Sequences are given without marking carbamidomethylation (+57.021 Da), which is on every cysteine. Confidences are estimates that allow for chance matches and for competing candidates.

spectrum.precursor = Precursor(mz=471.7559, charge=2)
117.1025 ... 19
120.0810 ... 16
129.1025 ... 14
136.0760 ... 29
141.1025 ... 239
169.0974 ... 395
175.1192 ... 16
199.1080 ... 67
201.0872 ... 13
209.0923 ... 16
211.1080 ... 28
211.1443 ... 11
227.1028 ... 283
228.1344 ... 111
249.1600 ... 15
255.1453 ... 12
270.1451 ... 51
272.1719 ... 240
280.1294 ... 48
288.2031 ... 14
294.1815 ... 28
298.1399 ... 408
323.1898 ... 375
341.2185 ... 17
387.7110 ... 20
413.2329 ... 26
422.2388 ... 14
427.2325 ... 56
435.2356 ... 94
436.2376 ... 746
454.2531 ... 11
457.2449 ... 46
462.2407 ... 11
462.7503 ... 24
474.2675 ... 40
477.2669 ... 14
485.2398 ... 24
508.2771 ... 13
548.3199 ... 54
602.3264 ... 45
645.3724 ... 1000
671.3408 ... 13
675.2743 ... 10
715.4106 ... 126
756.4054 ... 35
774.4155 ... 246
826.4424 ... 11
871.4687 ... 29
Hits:
1) APEPLYPR - 99%
Molecular formula: C44H67N11O12
Monoisotopic mass: 941.4971 Da
Precursor error: +0.2 ppm
Backbone bonds with an ion: 7 of 7
Peak identities: 645.3724 [y5], 436.2376 [y7²⁺], 298.1399 [b3], 169.0974 [b2], 323.1898 [y5²⁺], 227.1028 [PE internal], 774.4155 [y6], 272.1719 [y2], 141.1025 [a2], 435.2356 [y3], 199.1080 [PE-CO internal], 427.2325 [y7-H2O²⁺], 548.3199 [y4], 270.1451 [a3], 280.1294 [b3-H2O], 756.4054 [y6-H2O], 136.0760 [imm(Y)], 871.4687 [y7], 462.7503 [precursor-H2O²⁺], 387.7110 [y6²⁺], 175.1192 [y1], 209.0923 [PE-H2O internal], 508.2771 [b5], 671.3408 [b6], 255.1453 [y2-NH3], 211.1443 [PL internal]

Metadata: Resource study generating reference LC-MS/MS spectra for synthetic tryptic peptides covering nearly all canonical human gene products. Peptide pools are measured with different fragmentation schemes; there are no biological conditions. Sample details: run type: standard. Peptide fragmentation: HCD. The peptides are synthetic standards.